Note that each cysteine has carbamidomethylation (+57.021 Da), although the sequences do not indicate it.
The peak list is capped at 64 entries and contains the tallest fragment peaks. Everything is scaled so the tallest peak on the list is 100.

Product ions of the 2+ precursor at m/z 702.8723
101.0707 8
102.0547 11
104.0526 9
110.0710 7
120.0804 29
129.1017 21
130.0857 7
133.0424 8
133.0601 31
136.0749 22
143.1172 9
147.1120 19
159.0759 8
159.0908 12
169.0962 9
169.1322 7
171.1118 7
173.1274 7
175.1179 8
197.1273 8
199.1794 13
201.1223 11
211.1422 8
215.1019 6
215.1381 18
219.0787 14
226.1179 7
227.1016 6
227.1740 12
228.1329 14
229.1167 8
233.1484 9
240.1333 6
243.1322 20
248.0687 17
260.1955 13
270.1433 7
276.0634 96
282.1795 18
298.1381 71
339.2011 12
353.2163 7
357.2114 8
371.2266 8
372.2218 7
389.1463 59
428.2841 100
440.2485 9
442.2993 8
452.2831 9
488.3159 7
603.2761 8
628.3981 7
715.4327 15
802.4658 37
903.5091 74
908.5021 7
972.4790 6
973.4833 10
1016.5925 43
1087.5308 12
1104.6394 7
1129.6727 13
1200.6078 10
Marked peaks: y1+ 147.1120, y2+ 260.1955, y4+ 428.2841, y6+ 628.3981, y7+ 715.4327, y8+ 802.4658, y9+ 903.5091, y10+ 1016.5925, y11+ 1129.6727, b2+ 276.0634, b3+ 389.1463, b5+ 603.2761, y1-H2O+ 129.1017, y1-NH3+ 130.0857, a2+ 248.0687, int(PA) 169.0962, int(SL-CO) 173.1274, int(LT-H2O) 197.1273, int(LL-CO) 199.1794, int(SL) 201.1223, int(LP) 211.1422, int(LT) 215.1381, int(LL) 227.1740, int(LPA) 282.1795, imm. C(cam) 133.0424
Suggested sequence: DCLLTSSSLPAIK (confidence 99%)
Modifications: only the fixed ones
Calculated mass: 1403.7330 Da
Intensity explained: 58%
Source protein: Counting factor 60-like (LOC116299823, A0A6P8I8L1)
Protein positions: 77-89
Measured neutral mass: 1403.730 Da
Cleavage: one end was not made by the enzyme

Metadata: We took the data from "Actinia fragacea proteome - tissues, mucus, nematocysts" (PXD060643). The biological material was derived from Actinia fragacea. Experimental condition: extract: SDT buffer protein extract, trypsin digest. For digestion, trypsin was used. Instrument for these spectra: Q Exactive HF.